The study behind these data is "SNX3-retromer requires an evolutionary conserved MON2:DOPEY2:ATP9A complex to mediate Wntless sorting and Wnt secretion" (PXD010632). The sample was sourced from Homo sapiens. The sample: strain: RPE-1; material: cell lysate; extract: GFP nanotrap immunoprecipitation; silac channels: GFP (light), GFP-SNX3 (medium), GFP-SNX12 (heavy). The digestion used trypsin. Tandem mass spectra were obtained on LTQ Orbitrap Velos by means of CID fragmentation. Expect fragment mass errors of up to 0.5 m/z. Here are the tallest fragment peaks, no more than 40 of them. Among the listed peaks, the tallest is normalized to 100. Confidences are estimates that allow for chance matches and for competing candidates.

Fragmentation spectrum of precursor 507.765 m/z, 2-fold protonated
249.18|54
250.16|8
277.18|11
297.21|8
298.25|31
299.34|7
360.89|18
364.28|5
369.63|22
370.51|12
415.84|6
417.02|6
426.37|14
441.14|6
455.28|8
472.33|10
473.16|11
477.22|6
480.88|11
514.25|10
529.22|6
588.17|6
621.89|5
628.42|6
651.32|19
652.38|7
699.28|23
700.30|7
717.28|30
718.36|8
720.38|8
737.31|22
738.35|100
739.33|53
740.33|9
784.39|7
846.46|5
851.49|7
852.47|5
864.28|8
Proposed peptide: YLSHSEFK[+4.0251], probability 99%
Modified residues: a SILAC label on K8
Chemical formula: C47H63[2H]4N11O14
Monoisotopic mass: 1013.5120 Da
Intensity explained: 73%
Bonds covered: 7 of 7
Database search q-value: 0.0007
Protein match: Stalled ribosome sensor GCN1 (GCN1, Q92616)
Position in protein: 252-259
Taxon: Homo sapiens
Neutral mass: 1013.515 Da
Interpreted peaks: y(2) 298.25, y(4) 514.25, y(5) 651.32, y(6) 738.35, y(6)^2+ 369.63, y(7) 851.49, y(7)^2+ 426.37, b(2) 277.18, b(3) 364.28, b(5) 588.17, b(6) 717.28, b(7) 864.28, y(6)-H2O 720.38, y(6)-H2O^2+ 360.89, b(6)-H2O 699.28, b(7)-H2O 846.46, a(2) 249.18, y(5) isotope 652.38, b(6) isotope 718.36, y(6) isotope 739.33